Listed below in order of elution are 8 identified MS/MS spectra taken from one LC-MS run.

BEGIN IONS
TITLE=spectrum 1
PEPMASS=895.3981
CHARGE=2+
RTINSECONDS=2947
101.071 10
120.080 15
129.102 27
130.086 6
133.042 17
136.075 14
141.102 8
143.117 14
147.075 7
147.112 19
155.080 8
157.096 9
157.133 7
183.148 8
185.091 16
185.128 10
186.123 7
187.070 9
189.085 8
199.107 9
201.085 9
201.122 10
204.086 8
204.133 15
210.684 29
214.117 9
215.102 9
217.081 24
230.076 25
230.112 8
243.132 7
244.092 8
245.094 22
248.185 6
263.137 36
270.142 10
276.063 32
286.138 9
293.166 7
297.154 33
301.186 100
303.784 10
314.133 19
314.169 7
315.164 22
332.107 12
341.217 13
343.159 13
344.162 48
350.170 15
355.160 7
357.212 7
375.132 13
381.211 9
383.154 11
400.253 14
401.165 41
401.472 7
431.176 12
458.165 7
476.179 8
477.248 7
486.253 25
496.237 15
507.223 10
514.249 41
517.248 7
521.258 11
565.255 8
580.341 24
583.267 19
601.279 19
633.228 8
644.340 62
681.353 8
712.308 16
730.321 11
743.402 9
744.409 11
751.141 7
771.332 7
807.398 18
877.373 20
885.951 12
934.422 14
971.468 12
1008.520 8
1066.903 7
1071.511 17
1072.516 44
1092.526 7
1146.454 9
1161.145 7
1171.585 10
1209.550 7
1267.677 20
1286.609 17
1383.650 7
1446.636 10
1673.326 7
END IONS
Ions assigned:
m/z 147.112: y1 +K
m/z 204.133: y2 +G
m/z 301.186: y3 +P
m/z 400.253: y4 +V
m/z 644.340: y6 +PM(ox)
m/z 807.398: y7 +Y
m/z 1071.511: y9 +TY
m/z 230.076: b3 +GDG
m/z 343.159: b4 +I
m/z 129.102: y1-H2O
m/z 130.086: y1-NH3
m/z 186.123: y2-H2O
m/z 580.341: y6-CH4SO
m/z 743.402: y7-CH4SO
m/z 315.164: a4
m/z 133.042: imm C(cam)
m/z 136.075: imm Y
m/z 744.409: y7-CH4SO isotope
m/z 1072.516: y9 isotope
Rank 1: GDGIC(cam)DVTYYPM(ox)VPGK with an M+2 precursor
ID confidence: 0.85
Next best: GDGIC(cam)DVTYYP(ox)MVPGK with an M+2 precursor [0.10]
These differ only in where the modification sits.

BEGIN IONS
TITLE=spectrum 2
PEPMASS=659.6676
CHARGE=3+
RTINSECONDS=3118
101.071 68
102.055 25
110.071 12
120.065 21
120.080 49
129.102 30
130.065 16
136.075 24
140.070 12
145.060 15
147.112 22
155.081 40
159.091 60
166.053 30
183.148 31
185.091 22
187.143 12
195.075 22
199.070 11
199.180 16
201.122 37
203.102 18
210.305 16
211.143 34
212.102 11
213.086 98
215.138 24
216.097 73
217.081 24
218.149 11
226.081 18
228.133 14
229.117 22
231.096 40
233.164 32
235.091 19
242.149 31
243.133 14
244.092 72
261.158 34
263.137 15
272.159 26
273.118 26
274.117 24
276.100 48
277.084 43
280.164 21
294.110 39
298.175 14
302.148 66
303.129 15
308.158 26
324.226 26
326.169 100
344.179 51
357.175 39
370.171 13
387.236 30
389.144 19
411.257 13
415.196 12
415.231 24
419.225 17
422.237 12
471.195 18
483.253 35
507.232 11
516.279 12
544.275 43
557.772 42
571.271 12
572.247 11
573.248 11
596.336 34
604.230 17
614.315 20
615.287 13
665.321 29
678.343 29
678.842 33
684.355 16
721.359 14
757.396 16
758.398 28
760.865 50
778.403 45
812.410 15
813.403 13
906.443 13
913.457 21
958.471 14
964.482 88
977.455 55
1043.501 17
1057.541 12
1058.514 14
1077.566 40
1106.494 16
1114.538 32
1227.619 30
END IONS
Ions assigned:
m/z 166.053: y1 +M(ox)
m/z 294.110: y2 +Q
m/z 615.287: y5 +HAI
m/z 977.455: y8 +PHQ
m/z 1106.494: y9 +E
m/z 760.865: y13(2+)
m/z 231.096: b2 +ET
m/z 344.179: b3 +L
m/z 758.398: b7
m/z 276.100: y2-H2O
m/z 277.084: y2-NH3
m/z 913.457: y8-CH4SO
m/z 213.086: b2-H2O
m/z 326.169: b3-H2O
m/z 102.055: a1
m/z 203.102: a2
m/z 302.148: internal-PGF
m/z 324.226: internal-LLP
m/z 415.231: internal-LPGF
m/z 544.275: internal-PGFIE
m/z 571.271: internal-PHQHA
m/z 684.355: internal-PHQHAI
m/z 101.071: imm Q
m/z 110.071: imm H
m/z 120.080: imm F
Rank 1: ETLLPGFIEPHQHAIQM(ox)
ID confidence: 0.99

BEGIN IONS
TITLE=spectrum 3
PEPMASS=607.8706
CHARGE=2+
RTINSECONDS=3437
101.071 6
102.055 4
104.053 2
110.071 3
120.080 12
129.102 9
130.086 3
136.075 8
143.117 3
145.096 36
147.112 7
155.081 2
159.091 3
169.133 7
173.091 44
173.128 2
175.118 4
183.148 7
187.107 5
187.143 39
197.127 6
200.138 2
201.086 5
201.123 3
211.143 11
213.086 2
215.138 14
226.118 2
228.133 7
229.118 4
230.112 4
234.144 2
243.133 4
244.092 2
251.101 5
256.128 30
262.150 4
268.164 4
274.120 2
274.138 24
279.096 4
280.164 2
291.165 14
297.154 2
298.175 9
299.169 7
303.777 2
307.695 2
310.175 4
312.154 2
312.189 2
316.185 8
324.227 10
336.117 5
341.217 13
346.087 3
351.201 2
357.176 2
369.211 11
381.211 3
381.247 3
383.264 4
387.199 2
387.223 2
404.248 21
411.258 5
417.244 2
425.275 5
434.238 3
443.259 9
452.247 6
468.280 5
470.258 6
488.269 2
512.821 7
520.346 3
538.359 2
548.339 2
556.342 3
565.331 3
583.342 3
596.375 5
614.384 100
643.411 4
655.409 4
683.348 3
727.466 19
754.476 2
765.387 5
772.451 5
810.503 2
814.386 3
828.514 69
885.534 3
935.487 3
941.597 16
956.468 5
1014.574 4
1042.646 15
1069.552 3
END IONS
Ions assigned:
m/z 147.112: y1 +K
m/z 234.144: y2 +S
m/z 291.165: y3 +G
m/z 404.248: y4 +I
m/z 614.384: y6 +PI
m/z 307.695: y6(2+)
m/z 727.466: y7 +I
m/z 828.514: y8 +T
m/z 941.597: y9 +I
m/z 1042.646: y10 +T
m/z 173.091: b2 +TA
m/z 274.138: b3 +T
m/z 387.223: b4 +I
m/z 488.269: b5 +T
m/z 129.102: y1-H2O
m/z 130.086: y1-NH3
m/z 596.375: y6-H2O
m/z 810.503: y8-H2O
m/z 512.821: y10-H2O(2+)
m/z 548.339: y11-H2O(2+)
m/z 155.081: b2-H2O
m/z 256.128: b3-H2O
m/z 369.211: b4-H2O
m/z 470.258: b5-H2O
m/z 583.342: b6-H2O
m/z 145.096: a2
m/z 183.148: internal-IP-CO
m/z 187.143: internal-TI-CO
m/z 197.127: internal-TI-H2O
m/z 211.143: internal-IP
m/z 215.138: internal-TI
m/z 298.175: internal-TIT-H2O
m/z 312.189: internal-TIP
m/z 316.185: internal-TIT
m/z 324.227: internal-IPI
m/z 381.247: internal-PIIG
m/z 425.275: internal-ITIP
m/z 468.280: internal-PIIGS
Rank 1: TATITIPIIGSK
ID confidence: 0.99

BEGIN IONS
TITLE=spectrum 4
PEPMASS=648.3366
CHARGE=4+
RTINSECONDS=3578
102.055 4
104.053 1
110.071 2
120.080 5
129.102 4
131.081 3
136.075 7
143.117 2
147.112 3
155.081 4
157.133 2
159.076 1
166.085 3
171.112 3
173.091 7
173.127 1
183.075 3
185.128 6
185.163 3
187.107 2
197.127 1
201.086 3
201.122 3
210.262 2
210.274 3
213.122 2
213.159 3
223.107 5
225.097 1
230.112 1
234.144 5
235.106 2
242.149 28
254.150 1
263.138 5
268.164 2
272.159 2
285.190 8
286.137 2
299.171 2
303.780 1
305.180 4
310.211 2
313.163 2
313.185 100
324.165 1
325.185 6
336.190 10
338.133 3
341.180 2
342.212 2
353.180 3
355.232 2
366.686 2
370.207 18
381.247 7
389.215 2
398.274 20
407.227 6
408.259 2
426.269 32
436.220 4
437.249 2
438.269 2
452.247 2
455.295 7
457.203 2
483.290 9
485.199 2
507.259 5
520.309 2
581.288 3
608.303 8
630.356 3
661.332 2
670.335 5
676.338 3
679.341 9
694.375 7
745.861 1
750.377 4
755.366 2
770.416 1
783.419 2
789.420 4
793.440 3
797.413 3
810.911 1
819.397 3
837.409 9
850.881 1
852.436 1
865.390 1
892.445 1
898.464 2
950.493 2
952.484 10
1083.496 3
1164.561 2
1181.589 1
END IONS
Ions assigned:
m/z 147.112: y1 +K
m/z 234.144: y2 +S
m/z 305.180: y3 +A
m/z 436.220: y4 +M
m/z 507.259: y5 +A
m/z 608.303: y6 +T
m/z 679.341: y7 +A
m/z 750.377: y8 +A
m/z 837.409: y9 +S
m/z 950.493: y10 +I
m/z 201.086: b2 +EA
m/z 129.102: y1-H2O
m/z 661.332: y7-H2O
m/z 366.686: y8-H2O(2+)
m/z 819.397: y9-H2O
m/z 183.075: b2-H2O
m/z 353.180: b4-H2O
m/z 452.247: b5-H2O
m/z 676.338: b7-H2O
m/z 789.420: b8-H2O
m/z 952.484: b9-H2O
m/z 1164.561: b11-H2O
m/z 755.366: b14-NH3(2+)
m/z 102.055: a1
m/z 173.091: a2
m/z 230.112: a3
m/z 242.149: internal-AGL
m/z 254.150: internal-ISA-H2O
m/z 272.159: internal-ISA
m/z 324.165: internal-VSH
m/z 341.180: internal-PDK
m/z 437.249: internal-LVSH
m/z 670.335: internal-PDKESL
m/z 104.053: imm M
m/z 110.071: imm H
m/z 136.075: imm Y
Rank 1: EAGLVSHIYPDKESLISAATAMASK with an M+1 precursor
ID confidence: 0.90

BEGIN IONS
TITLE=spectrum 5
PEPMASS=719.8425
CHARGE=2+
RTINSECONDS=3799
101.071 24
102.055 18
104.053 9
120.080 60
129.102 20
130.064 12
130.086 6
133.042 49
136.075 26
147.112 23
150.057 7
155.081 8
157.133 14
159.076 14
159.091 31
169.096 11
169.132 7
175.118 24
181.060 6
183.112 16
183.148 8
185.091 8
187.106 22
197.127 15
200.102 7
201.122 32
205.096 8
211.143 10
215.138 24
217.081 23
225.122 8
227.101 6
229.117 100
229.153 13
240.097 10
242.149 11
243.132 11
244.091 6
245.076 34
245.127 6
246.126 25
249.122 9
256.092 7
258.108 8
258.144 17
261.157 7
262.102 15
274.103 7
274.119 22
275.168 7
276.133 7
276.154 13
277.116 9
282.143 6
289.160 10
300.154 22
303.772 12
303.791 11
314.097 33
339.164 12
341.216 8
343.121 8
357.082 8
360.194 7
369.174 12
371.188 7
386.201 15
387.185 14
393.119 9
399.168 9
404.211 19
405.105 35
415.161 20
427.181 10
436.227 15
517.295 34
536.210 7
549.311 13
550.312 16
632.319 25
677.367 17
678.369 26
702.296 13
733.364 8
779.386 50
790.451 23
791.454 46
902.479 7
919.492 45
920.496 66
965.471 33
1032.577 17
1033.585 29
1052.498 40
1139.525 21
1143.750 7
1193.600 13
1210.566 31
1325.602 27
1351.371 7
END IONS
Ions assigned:
m/z 147.112: y1 +K
m/z 276.154: y2 +E
m/z 404.211: y3 +Q
m/z 517.295: y4 +L
m/z 632.319: y5 +D
m/z 779.386: y6 +F
m/z 965.471: y7 +W
m/z 1052.498: y8 +S
m/z 1139.525: y9 +S
m/z 1210.566: y10 +A
m/z 1325.602: y11 +D
m/z 229.117: b2 +ID
m/z 300.154: b3 +A
m/z 387.185: b4 +S
m/z 129.102: y1-H2O
m/z 130.086: y1-NH3
m/z 258.144: y2-H2O
m/z 386.201: y3-H2O
m/z 282.143: b3-H2O
m/z 369.174: b4-H2O
m/z 201.122: a2
m/z 256.092: internal-DAS-H2O
m/z 274.103: internal-DAS
m/z 371.188: internal-LQE
m/z 536.210: internal-SWFD
m/z 101.071: imm Q
m/z 102.055: imm E
m/z 120.080: imm F
m/z 159.091: imm W
Rank 1: IDASSWFDLQEK
ID confidence: 0.99

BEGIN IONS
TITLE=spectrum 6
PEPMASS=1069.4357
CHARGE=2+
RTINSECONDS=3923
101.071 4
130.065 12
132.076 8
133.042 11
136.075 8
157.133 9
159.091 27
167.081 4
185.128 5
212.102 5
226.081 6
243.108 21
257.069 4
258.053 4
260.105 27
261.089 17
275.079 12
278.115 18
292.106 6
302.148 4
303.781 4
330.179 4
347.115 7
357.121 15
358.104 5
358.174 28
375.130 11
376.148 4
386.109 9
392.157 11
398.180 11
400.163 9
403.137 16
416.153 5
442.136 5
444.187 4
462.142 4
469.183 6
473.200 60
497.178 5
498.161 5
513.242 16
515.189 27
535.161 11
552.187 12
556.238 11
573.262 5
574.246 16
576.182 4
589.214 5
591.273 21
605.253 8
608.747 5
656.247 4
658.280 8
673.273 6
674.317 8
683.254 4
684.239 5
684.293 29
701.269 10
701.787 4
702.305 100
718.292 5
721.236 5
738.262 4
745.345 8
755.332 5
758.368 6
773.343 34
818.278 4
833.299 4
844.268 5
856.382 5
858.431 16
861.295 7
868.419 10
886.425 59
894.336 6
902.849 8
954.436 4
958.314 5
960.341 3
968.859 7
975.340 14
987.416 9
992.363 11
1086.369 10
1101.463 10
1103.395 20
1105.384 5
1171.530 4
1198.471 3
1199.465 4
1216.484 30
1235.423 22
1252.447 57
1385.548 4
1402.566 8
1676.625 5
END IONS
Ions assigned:
m/z 278.115: y2 +QM
m/z 392.157: y3 +N
m/z 552.187: y4 +C(cam)
m/z 738.262: y5 +W
m/z 1252.447: y10
m/z 185.128: b2 +AI
m/z 758.368: b7
m/z 886.425: b8 +Q
m/z 1171.530: b11 +PGM
m/z 260.105: y2-H2O
m/z 261.089: y2-NH3
m/z 375.130: y3-NH3
m/z 535.161: y4-NH3
m/z 721.236: y5-NH3
m/z 1235.423: y10-NH3
m/z 868.419: b8-H2O
m/z 157.133: a2
m/z 858.431: a8
m/z 358.174: internal-PPY
m/z 376.148: internal-PYD
m/z 400.163: internal-PGMN
m/z 403.137: internal-C(cam)NQ
m/z 416.153: internal-NDW
m/z 462.142: internal-DWC(cam)
m/z 473.200: internal-PPYD
m/z 515.189: internal-PGMND
m/z 574.246: internal-PPYDT
m/z 576.182: internal-NDWC(cam)
m/z 589.214: internal-WC(cam)NQ
m/z 605.253: internal-PYDTQ
m/z 701.269: internal-PGMNDW
m/z 702.305: internal-PPYDTQ
m/z 101.071: imm Q
m/z 133.042: imm C(cam)
m/z 136.075: imm Y
m/z 159.091: imm W
Rank 1: AIPPYDTQPGMNDWC(cam)NQM
ID confidence: 0.90

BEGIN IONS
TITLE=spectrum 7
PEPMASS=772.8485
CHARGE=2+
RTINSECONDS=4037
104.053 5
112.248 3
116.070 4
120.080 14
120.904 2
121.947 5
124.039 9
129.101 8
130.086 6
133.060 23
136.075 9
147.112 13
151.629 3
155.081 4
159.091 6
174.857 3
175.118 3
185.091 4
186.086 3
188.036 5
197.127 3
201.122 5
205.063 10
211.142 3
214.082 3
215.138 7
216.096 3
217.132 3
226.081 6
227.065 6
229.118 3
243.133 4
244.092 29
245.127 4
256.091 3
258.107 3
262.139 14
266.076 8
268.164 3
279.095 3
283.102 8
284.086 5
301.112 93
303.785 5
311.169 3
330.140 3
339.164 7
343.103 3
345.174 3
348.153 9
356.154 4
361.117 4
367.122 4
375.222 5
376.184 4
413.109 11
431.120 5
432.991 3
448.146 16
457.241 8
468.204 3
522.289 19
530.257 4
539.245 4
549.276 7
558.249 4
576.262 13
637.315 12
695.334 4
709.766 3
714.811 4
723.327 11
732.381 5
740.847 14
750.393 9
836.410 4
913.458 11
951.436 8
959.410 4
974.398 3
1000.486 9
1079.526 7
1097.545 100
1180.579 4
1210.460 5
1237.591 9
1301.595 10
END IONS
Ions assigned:
m/z 147.112: y1 +K
m/z 262.139: y2 +D
m/z 375.222: y3 +L
m/z 522.289: y4 +F
m/z 637.315: y5 +D
m/z 750.393: y6 +L
m/z 913.458: y7 +Y
m/z 1000.486: y8 +S
m/z 1097.545: y9 +P
m/z 549.276: y9(2+)
m/z 1301.595: y11 +GM(ox)
m/z 244.092: b2 +DQ
m/z 301.112: b3 +G
m/z 448.146: b4 +M(ox)
m/z 129.101: y1-H2O
m/z 130.086: y1-NH3
m/z 732.381: y6-H2O
m/z 1079.526: y9-H2O
m/z 1180.579: y10-CH4SO
m/z 226.081: b2-H2O
m/z 227.065: b2-NH3
m/z 283.102: b3-H2O
m/z 284.086: b3-NH3
m/z 431.120: b4-NH3
m/z 959.410: b9-CH4SO
m/z 216.096: a2
m/z 740.847: prec-CH4SO(2+)
m/z 185.091: internal-PS
m/z 186.086: internal-QG
m/z 201.122: internal-LD-CO
m/z 205.063: internal-GM(ox)
m/z 229.118: internal-LD
m/z 330.140: internal-PSY-H2O
m/z 348.153: internal-PSY
m/z 376.184: internal-LDF
m/z 539.245: internal-YLDF
m/z 576.262: internal-PSYLD
m/z 723.327: internal-PSYLDF
m/z 104.053: imm M
m/z 120.080: imm F
m/z 136.075: imm Y
Rank 1: DQGM(ox)PSYLDFLDK
ID confidence: 0.99

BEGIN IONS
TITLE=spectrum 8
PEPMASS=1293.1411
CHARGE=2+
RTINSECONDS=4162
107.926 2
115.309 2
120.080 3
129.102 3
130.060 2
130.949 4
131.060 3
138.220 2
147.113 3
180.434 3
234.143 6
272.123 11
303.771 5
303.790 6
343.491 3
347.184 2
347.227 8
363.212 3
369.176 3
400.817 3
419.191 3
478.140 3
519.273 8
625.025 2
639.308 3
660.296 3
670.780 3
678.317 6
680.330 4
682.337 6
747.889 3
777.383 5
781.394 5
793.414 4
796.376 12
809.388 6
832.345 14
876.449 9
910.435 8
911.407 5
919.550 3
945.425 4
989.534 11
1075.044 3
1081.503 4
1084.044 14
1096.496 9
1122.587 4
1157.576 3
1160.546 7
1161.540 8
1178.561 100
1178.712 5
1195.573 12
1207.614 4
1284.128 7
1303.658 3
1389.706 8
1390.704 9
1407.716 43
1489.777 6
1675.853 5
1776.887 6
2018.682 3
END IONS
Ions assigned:
m/z 147.113: y1 +K
m/z 234.143: y2 +S
m/z 347.227: y3 +L
m/z 519.273: y5 +GD
m/z 682.337: y6 +Y
m/z 796.376: y7 +N
m/z 911.407: y8 +D
m/z 1081.503: y10 +GL
m/z 1178.561: y11 +P
m/z 1390.704: y13 +VI
m/z 1489.777: y14 +V
m/z 1675.853: y16 +AD
m/z 1776.887: y17 +T
m/z 1084.044: y21(2+)
m/z 1157.576: y22(2+) +F
m/z 272.123: b3 +GDV
m/z 419.191: b4 +F
m/z 809.388: b8
m/z 910.435: b9 +T
m/z 1096.496: b11 +AD
m/z 1195.573: b12 +V
m/z 1407.716: b14 +VI
m/z 781.394: b16(2+) +PG
m/z 129.102: y1-H2O
m/z 1160.546: y11-H2O
m/z 1161.540: y11-NH3
m/z 1075.044: y21-H2O(2+)
m/z 1389.706: b14-H2O
m/z 1284.128: prec-H2O(2+)
m/z 660.296: internal-PGLDNY
m/z 120.080: imm F
Rank 1: GDVFPVGHTADVVIPGLDNYGDLSK
ID confidence: 0.99

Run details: organism=Actinia fragacea. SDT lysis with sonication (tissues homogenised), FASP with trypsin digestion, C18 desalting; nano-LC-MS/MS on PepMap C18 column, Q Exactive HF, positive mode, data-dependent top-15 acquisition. Sample details: extract: SDT buffer protein extract, trypsin digest. Cleaved with trypsin. MS2 spectra: HCD, acquired on Q Exactive HF.